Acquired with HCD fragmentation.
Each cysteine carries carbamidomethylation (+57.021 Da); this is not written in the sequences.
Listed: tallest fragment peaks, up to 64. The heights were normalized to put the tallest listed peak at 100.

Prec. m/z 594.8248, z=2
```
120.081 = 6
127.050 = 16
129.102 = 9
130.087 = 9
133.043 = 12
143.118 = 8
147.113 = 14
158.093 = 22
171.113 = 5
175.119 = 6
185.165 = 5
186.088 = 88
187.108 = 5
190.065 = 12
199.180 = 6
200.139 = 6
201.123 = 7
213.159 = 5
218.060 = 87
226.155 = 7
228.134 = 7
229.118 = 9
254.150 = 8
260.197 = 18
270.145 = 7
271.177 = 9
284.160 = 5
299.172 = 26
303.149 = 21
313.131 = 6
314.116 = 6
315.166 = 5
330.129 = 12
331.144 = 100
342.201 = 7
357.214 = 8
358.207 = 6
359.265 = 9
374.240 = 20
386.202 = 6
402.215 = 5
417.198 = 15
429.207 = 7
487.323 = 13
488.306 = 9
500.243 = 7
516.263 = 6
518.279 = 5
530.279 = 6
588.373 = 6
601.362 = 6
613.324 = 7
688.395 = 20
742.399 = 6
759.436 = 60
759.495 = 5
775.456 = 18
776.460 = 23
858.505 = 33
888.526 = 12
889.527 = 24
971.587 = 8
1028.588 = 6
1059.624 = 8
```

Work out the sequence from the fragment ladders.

The 2+ precursor at m/z 594.8248 corresponds to a neutral mass of 1187.635 Da.

y series, read from the C-terminus, starting from water plus a proton (19.018):
y1 147.113: +128.095 = K
y2 260.197: +113.084 = L/I
y3 374.240: +114.043 = N
y4 487.323: +113.083 = L/I
y5 601.362: +114.039 = N
y6 688.395: +87.033 = S
y7 759.436: +71.041 = A
y8 858.505: +99.069 = V
y9 971.587: +113.082 = L/I
Last y ion to whole peptide (MH+): 217.06 = a gap that may be C(+57.02) + G (this step gives no order)

b ladder from the N-terminus, baseline proton = 1.007:
b2 218.060: +217.053 = a gap that may be C(+57.02) + G (this step gives no order)
b3 331.144: +113.084 = L/I

Partial sequence: [gap 217.053]LVASNLNLK. Mass does not tell L from I, so L stands for either.

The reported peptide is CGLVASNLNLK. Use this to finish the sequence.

C(+57.02)G accounts for the 217.053 gap (calc. 217.052).
Whole peptide: calculated 1187.633 Da, measured 1187.635.

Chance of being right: 0.99
Identified fragments:
331.14 b3
218.06 b2
759.44 y7
858.51 y8
303.15 a3
688.40 y6
374.24 y3
260.20 y2
147.11 y1
487.32 y4
133.04 a1
190.07 a2
129.10 y1-H2O
130.09 y1-NH3
971.59 y9
143.12 internal GL-CO
357.21 y3-NH3
228.13 internal NL
429.21 internal SNLN
386.20 internal ASNL
313.13 b3-H2O
601.36 y5
200.14 internal NL-CO
213.16 internal LV
315.17 internal SNL
185.17 internal LV-CO
171.11 internal GL